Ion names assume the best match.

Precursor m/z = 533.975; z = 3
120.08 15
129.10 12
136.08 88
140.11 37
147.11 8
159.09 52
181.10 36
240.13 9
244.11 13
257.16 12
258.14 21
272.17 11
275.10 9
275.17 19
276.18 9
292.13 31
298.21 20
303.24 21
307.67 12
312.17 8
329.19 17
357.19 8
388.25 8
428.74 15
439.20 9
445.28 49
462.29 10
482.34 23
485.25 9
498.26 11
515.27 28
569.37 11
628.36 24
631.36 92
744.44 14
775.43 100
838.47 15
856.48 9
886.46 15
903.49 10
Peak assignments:
147.11,y1 +K
275.17,y2 +Q
388.25,y3 +I
445.28,y4 +G
631.36,y5 +W
744.44,y6 +L
298.21,b2 +LK(+56.03)
482.34,b3 +K(+56.03)
569.37,b4 +S
856.48,b7 +ADT
428.74,b7 2+
129.10,y1-H2O
257.16,y2-H2O
258.14,y2-NH3
307.67,y5-NH3 2+
276.18,b4-H2O 2+
838.47,b7-H2O
244.11,WG internal
357.19,LWG internal
485.25,WGIQ internal
159.09,imm(W)
Best hit: LK(+56.03)K(+56.03)SADTLWGIQK
Conf.: strong, 85%
Calculated monoisotopic mass: 1598.9032 Da
Matched intensity: 47%
Taxon: Homo sapiens
Precursor neutral mass: 1598.903 Da
Stretches of unproven order: L1-K2, A5-T7

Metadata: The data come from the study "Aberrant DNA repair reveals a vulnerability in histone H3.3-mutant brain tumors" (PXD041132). Sample organism: Homo sapiens. The sample: strain: U2OS; material: cells (histone gel bands from total extract). The peptides result from digestion with trypsin. Acquisition: HCD on Q Exactive HF.